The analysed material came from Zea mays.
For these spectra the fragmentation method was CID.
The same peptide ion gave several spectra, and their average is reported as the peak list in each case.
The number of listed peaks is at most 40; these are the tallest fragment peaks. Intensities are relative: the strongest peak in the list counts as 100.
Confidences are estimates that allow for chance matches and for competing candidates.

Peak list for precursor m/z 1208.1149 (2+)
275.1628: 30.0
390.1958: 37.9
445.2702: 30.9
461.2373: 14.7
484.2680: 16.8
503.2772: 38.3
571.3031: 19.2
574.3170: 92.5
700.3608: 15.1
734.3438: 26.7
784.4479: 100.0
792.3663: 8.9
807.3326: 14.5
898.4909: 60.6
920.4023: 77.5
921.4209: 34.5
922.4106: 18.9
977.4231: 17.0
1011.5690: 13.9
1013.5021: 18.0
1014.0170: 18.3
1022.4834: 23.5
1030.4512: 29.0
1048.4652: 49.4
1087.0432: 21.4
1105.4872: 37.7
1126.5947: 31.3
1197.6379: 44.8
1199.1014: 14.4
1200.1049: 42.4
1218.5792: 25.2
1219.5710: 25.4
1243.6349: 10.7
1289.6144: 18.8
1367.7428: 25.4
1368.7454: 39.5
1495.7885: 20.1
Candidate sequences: {"EIFLAC(+57.02)GEGAGLADINPLEAVAGK": 0.98}
Modifications: carbamidomethylation on C6; Theoretical neutral mass: 2414.2152 Da; Matched intensity: 86%; Order not fixed by the main ion series: E1-I2, G7-E8, P17-E19, A20-V21, A22-K24
Peak identities: 275.1628 (y3+ +AGK); 445.2702 (y5+ +AV); 784.4479 (y8+ +PLE); 898.4909 (y9+ +N); 1011.5690 (y10+ +I); 1126.5947 (y11+ +D); 1197.6379 (y12+ +A); 1367.7428 (y14+ +GL); 1495.7885 (y16+ +GA); 1013.5021 (y21++); 1087.0432 (y22++ +F); 390.1958 (b3+ +EIF); 503.2772 (b4+ +L); 574.3170 (b5+ +A); 734.3438 (b6+ +C(+57.02)); 920.4023 (b8+ +GE); 977.4231 (b9+ +G); 1048.4652 (b10+ +A); 1105.4872 (b11+ +G); 1218.5792 (b12+ +L); 1289.6144 (b13+ +A); 1030.4512 (b10-H2O+); 1199.1014 (p-H2O++); 921.4209 (b8+ iso1); 922.4106 (b8+ iso2); 1014.0170 (y21++ iso1); 1219.5710 (b12+ iso1); 1368.7454 (y14+ iso1)